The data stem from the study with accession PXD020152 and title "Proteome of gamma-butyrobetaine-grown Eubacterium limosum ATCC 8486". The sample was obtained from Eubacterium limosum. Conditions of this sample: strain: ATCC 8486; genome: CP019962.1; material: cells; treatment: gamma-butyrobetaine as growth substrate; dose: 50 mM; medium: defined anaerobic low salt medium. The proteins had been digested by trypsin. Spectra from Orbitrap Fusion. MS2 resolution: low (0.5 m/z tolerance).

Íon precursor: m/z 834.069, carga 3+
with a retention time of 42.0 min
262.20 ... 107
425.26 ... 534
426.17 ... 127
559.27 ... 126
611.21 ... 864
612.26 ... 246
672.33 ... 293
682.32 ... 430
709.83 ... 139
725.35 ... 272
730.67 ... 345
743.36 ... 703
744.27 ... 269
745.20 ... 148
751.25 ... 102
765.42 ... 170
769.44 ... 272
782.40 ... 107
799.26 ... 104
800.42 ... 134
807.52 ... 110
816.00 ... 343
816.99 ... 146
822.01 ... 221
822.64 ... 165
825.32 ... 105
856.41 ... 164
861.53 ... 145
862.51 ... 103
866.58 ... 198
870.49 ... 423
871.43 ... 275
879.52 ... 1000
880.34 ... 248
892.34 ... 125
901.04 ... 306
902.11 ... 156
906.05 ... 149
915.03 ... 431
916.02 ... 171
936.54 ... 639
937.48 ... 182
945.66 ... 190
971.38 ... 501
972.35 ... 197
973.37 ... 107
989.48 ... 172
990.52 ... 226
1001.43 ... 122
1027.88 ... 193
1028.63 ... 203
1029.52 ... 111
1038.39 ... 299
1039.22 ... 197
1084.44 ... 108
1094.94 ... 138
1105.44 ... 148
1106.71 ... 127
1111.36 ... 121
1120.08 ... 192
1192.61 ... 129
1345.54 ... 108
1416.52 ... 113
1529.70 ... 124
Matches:
1. SAESALLAGAETLMALDSSAN(deam)AYSR, good
Modified residues: deamidation on N21 | Theoretical neutral mass: 2499.1799 Da | Precursor neutral mass: 2499.185 Da | Order not shown by the fragments: S1-A5, A10-M14, N21-A22, S24-R25
Fragment assignments:
262.20 y2
425.26 y3
426.17 y3 iso1
559.27 b6
611.21 y5
612.26 y5 iso1
672.33 b7
682.32 y6
725.35 b8-18
743.36 b8
744.27 b8 iso1
751.25 y14^2+ or y7-18
765.42 b16^2+
769.44 y7
782.40 b9-18
800.42 b9
856.41 y8
866.58 b18^2+
870.49 y17-18^2+
879.52 y17^2+
901.04 b19-18^2+
906.05 y18-18^2+
915.03 y18^2+
936.54 b20-18^2+
945.66 b20^2+
971.38 y9
972.35 y9 iso1
1027.88 y20^2+
1038.39 b22^2+
1084.44 y10
1120.08 b23^2+
1345.54 b14
1529.70 b16